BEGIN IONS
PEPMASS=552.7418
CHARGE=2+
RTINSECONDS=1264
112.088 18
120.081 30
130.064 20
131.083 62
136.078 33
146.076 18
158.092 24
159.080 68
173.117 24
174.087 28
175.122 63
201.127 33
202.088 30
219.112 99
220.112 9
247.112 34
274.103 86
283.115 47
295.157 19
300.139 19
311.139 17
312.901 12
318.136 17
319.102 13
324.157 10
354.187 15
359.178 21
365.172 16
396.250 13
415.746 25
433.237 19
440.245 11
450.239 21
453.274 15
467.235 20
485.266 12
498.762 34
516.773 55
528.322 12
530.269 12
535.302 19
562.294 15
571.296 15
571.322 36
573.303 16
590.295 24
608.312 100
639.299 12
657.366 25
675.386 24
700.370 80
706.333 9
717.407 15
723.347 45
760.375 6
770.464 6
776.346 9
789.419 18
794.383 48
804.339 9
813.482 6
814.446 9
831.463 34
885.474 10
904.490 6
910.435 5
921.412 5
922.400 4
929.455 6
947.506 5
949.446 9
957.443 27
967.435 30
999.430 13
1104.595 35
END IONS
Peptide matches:
* M[+15.9949]YADGTFQR: 99%
Molecular formula: C47H69N13O16S
Monoisotopic mass: 1103.4706 Da
Precursor error: -1.4 ppm
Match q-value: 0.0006
Protein: Glutamate-binding protein GluB (gluB, P48242)
Measured neutral mass: 1103.469 Da
Order taken from the database: G5-T6, F7-Q8
Fragment annotation: 112.09 -> imm. R-NH3 | 120.08 -> imm. F | 136.08 -> imm. Y | 158.09 -> y_1-NH3 | 175.12 -> y_1 | 274.10 -> int. DGT | 283.12 -> a_2 | 450.24 -> y_3 | 590.30 -> y_5-H2O | 608.31 -> y_5 | 723.35 -> y_6 | 794.38 -> y_7 | 957.44 -> y_8

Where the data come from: The sample comes from Corynebacterium glutamicum ATCC 13032. The study examines how the soil bacterium Corynebacterium glutamicum adjusts its proteome to iron limitation during growth in glucose minimal medium. Wild-type cells were grown with regular (36 µM) or low (1 µM) iron in biological triplicates, with technical replicates, and harvested in late exponential phase. They were analysed by shotgun nanoLC-MS/MS and SWATH-MS quantification. Experimental condition: strain: ATCC 13032; genotype: wild type; material: cells; medium: glucose minimal medium; time: late exponential phase; treatment: regular iron; dose: 36 µM iron. Enzymatic digestion was performed using trypsin. Recorded on TripleTOF 6600.